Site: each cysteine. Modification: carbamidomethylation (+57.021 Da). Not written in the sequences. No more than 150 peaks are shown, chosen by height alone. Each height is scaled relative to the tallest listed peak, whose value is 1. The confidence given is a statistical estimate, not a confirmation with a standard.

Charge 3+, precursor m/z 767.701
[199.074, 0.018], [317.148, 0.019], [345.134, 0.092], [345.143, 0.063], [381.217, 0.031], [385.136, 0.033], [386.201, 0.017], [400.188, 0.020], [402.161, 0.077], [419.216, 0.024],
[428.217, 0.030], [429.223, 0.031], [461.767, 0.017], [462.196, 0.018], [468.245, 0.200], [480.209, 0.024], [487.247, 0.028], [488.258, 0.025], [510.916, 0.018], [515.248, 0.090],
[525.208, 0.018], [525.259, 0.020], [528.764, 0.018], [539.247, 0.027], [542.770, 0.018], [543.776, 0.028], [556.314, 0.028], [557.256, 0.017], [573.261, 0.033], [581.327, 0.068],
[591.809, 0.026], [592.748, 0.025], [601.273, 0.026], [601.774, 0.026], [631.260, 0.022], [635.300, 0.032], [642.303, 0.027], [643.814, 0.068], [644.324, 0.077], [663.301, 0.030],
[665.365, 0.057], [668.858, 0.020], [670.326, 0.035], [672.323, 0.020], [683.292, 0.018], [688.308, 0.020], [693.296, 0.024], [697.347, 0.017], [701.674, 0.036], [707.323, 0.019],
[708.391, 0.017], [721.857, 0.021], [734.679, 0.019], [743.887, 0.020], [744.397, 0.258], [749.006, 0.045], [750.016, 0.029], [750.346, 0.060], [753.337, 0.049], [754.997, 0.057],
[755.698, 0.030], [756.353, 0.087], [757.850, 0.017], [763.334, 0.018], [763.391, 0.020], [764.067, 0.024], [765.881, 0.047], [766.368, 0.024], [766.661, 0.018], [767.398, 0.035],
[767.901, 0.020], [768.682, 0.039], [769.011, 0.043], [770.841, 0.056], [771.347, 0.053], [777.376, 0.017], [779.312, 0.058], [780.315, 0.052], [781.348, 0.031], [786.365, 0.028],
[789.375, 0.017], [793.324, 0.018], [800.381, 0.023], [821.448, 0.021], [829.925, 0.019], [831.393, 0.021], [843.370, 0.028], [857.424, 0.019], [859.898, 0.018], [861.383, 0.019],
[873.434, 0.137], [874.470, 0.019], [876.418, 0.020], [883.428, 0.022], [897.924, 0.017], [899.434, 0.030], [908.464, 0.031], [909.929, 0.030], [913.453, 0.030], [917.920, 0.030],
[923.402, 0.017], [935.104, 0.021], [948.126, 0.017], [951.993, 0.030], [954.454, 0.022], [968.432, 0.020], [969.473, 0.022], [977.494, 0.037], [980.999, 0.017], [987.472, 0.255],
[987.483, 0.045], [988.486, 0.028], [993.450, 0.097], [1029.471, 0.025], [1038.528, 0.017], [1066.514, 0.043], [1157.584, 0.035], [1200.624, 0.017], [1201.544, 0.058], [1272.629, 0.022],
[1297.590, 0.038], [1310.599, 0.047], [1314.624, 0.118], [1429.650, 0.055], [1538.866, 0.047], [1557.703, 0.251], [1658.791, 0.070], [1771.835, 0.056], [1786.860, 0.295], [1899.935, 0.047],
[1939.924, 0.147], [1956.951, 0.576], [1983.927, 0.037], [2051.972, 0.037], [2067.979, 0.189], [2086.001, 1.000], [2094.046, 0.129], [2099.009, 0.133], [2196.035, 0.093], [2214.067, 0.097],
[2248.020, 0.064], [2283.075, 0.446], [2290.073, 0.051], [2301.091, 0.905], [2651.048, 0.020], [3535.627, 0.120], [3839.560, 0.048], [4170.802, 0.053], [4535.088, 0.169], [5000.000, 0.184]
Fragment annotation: 381.217 (y3 +SFK) | 468.245 (y4 +S) | 581.327 (y5 +L) | 744.397 (y6 +Y) | 873.434 (y7 +E) | 987.483 (y8 +N) | 1157.584 (y10 +GL) | 1272.629 (y11 +D) | 1658.791 (y14 +EKE) | 1786.860 (y15 +Q) | 1899.935 (y16 +I) | 1956.951 (y17 +G) | 2086.001 (y18 +E) | 2214.067 (y19 +Q) | 345.143 (b3 +SQE) | 402.161 (b4 +G) | 515.248 (b5 +I) | 1029.471 (b9) | 1201.544 (b11 +DG) | 601.273 (b11^2+) | 1314.624 (b12 +L) | 1557.703 (b14 +NE) | 428.217 (y7-H2O^2+) | 969.473 (y8-H2O) | 1939.924 (y17-NH3) | 2067.979 (y18-H2O) | 2196.035 (y19-H2O) | 199.074 (b2-NH3) | 385.136 (b4-NH3) | 883.428 (b8-NH3) | 592.748 (b11-NH3^2+) | 1297.590 (b12-NH3) | 770.841 (b14-NH3^2+) | 317.148 (a3) | 2301.091 (p) | 601.774 (b11^2+ isotope) | 771.347 (b14-NH3^2+ isotope) | 988.486 (y8 isotope)
Candidates:
- SQEGIQEKEDGLNEYLSSFK (confidence 99%)
Monoisotopic mass: 2300.0808 Da
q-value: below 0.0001
Observed mass: 2300.081 Da
Order taken from the database: E7-E9, S18-K20

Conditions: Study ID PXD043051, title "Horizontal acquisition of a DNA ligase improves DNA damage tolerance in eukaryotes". Species of origin: Adineta vaga. Experimental condition: material: whole animal soluble protein extract. Digest: trypsin. Recorded on timsTOF Pro.